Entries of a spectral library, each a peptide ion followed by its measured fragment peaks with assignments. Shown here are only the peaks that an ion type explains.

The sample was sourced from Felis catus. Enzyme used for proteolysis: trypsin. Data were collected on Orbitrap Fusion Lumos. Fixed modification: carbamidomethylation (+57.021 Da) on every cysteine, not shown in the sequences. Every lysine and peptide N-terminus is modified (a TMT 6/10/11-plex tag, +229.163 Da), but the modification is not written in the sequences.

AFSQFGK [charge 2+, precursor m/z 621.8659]
120.080	223	Imm-F
230.170	999	intact tag
273.211	171	a1
301.206	181	b1
376.275	864	y1
433.298	198	y2
448.275	119	b2
580.366	241	y3
612.862	180	precursor-H2O²⁺
613.354	253	precursor-NH3²⁺
663.365	255	b4
708.421	132	y4
795.457	207	y5
810.431	174	b5
942.521	252	y6
Estimated confidence: near certain

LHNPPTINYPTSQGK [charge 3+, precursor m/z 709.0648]
136.075	103	Imm-Y
171.112	77	internal PT-CO
199.107	83	internal PT
230.170	187	intact tag
278.149	69	internal PPT-H2O
296.160	74	internal PPT
297.681	318	b3²⁺
343.254	132	b1
346.208	187	b4²⁺
376.276	121	y1
423.748	203	y6²⁺
433.297	400	y2
436.253	340	b6-H2O²⁺
445.258	182	b6²⁺
480.313	303	b2
492.796	108	b7-H2O²⁺
505.278	74	y7²⁺
523.287	178	internal PPTIN
549.817	63	b8-H2O²⁺
558.822	349	b8²⁺
561.356	179	y3
566.361	123	a3
594.356	979	b3
640.353	166	b9²⁺
648.388	381	y4
686.350	71	internal PPTINY
749.436	316	y5
828.474	98	y6-H2O
846.488	999	y6
889.510	76	b6
1009.552	110	y7
1116.636	179	b8
1123.598	95	y8
Estimated confidence: near certain

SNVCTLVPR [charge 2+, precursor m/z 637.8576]
133.043	148	Imm-C(cam)
175.119	359	y1
230.170	999	intact tag
255.146	229	y2-NH3
272.172	171	y2
431.246	156	b2
628.852	183	precursor-H2O²⁺
690.344	204	b4
773.381	148	b5-H2O
791.392	348	b5
876.484	193	a6
886.463	141	b6-H2O
904.476	573	b6
1003.546	308	b7
Estimated confidence: near certain

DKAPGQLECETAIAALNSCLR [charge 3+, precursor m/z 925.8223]
175.118	170	y1
230.170	250	intact tag
345.197	178	b1
387.249	212	b3²⁺
464.286	204	b5²⁺
528.316	941	b6²⁺
584.858	423	b7²⁺
649.309	216	y5
649.380	707	b8²⁺
702.455	149	b2
729.395	263	b9²⁺
762.393	211	y6
773.492	329	b3
793.916	552	b10²⁺
833.430	499	y7
835.435	450	b11-H2O²⁺
844.441	571	b11²⁺
870.954	267	b12-H2O²⁺
879.959	520	b12²⁺
904.467	999	y8
920.152	210	precursor-NH3³⁺
936.500	161	b13²⁺
1017.551	513	y9
1055.626	183	b6
1088.588	481	y10
1189.637	403	y11
1297.751	124	b8
1318.675	181	y12
1478.708	213	y13
1607.754	144	y14
Estimated confidence: near certain